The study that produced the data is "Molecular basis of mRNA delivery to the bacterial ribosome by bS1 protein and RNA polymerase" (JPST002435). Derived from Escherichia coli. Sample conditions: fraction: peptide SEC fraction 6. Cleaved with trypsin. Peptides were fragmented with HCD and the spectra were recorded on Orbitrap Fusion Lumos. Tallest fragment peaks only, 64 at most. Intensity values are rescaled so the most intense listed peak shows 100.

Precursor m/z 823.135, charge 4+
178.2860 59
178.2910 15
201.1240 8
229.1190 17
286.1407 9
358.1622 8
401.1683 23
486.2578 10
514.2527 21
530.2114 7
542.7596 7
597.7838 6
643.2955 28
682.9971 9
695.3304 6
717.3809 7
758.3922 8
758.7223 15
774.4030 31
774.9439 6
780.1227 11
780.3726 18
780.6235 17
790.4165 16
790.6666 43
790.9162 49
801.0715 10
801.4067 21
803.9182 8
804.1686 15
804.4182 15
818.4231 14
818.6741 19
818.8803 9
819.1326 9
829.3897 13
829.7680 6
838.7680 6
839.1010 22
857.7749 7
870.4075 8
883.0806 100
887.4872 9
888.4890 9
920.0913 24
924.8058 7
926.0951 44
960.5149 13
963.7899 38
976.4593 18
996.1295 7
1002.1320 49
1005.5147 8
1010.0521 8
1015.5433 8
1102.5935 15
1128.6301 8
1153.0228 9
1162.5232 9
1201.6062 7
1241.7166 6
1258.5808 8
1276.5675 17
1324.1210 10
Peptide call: GDIDLEPFVTHTMSLDEINDAFDLMHEGK (90%)
Mods: none
Elemental formula: C143H217N35O50S2
Explained intensity: 44%
Cleavages seen: 10 of 28
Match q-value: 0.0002
Residues the ladder does not order: G1-D2, P7-E17, D20-A21, D23-K29
Assignments:
ion	m/z
y7	829.39
y8	976.46
y10	1162.52
y11	1276.57
y12²⁺	695.33
y23²⁺	1324.12
y23³⁺	883.08
y24³⁺	926.10
y25³⁺	963.79
y26³⁺	1002.13
y27⁴⁺	780.12
b3	286.14
b4	401.17
b5	514.25
b6	643.30
a5	486.26
parent-NH3⁴⁺	818.88
internal-DLE	358.16
y27⁴⁺ iso1	780.37
y27⁴⁺ iso2	780.62
parent-NH3⁴⁺ iso1	819.13